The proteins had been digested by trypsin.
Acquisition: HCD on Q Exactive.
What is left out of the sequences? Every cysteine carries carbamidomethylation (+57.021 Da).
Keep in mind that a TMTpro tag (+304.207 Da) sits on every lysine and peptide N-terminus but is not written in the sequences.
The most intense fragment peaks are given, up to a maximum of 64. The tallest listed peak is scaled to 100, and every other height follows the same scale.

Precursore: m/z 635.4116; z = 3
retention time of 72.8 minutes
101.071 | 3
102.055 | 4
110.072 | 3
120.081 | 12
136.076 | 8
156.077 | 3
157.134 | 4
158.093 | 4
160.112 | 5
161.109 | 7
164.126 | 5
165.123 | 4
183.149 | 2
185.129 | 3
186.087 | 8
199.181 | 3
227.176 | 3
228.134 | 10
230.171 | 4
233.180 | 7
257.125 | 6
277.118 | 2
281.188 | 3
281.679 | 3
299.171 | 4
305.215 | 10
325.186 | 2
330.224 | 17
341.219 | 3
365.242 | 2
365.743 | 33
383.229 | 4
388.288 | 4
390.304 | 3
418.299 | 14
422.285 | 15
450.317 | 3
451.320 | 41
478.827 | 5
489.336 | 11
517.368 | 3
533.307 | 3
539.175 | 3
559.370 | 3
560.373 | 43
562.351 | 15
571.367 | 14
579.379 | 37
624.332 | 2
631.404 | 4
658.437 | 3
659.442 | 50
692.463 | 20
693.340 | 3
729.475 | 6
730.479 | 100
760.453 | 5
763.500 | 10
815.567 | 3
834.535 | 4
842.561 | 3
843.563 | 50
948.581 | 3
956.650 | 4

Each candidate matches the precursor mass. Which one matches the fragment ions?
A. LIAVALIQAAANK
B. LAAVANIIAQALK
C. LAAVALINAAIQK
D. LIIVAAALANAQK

Chosen: C (LAAVALINAAIQK).

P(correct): 99%
Interpreted peaks: {"451.320": "y1", "579.379": "y2", "692.463": "y3", "763.500": "y4", "834.535": "y5", "948.581": "y6", "418.299": "b1", "489.336": "b2", "560.373": "b3", "659.442": "b4", "730.479": "b5", "843.563": "b6", "956.650": "b7", "562.351": "y2-NH3", "281.679": "y2-NH3 2+", "390.304": "a1", "815.567": "a6", "157.134": "AL-CO internal", "158.093": "NA-CO internal", "185.129": "AL internal", "186.087": "NA internal", "199.181": "LI-CO internal", "227.176": "LI internal", "228.134": "IN internal", "257.125": "NAA internal", "299.171": "INA internal", "341.219": "LIN internal", "101.071": "imm(Q)", "305.215": "intact tag"}